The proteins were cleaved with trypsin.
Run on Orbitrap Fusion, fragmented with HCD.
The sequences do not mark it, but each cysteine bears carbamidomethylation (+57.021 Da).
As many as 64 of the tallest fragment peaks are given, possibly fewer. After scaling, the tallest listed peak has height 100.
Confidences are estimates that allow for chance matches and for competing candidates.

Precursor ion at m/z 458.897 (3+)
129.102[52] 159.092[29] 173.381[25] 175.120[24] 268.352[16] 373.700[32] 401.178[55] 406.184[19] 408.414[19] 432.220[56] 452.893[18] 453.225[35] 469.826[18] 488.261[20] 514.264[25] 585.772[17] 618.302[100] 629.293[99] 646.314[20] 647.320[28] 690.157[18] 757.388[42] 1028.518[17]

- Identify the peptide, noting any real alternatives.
  REDLDKWQER
Confidence in the match: firm

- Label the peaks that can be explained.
  * 175.120 = y1
* 432.220 = y3
* 618.302 = y4
* 373.700 = y5(2+)
* 401.178 = b3
* 514.264 = b4
* 629.293 = b5
* 757.388 = b6
* 452.893 = precursor-H2O(3+)
* 453.225 = precursor-NH3(3+)
* 159.092 = Imm-W

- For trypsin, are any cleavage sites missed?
  2, C-terminal to R1 and K6.

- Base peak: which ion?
  Ion y4 is the peak at m/z 618.302: the last 4 residues (WQER), charge 1+.

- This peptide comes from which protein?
  Metallothiol transferase FosB (fosB, A0A0D8FT13), residues 87 to 96.

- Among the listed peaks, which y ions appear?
  y1, y3, y4 and y5.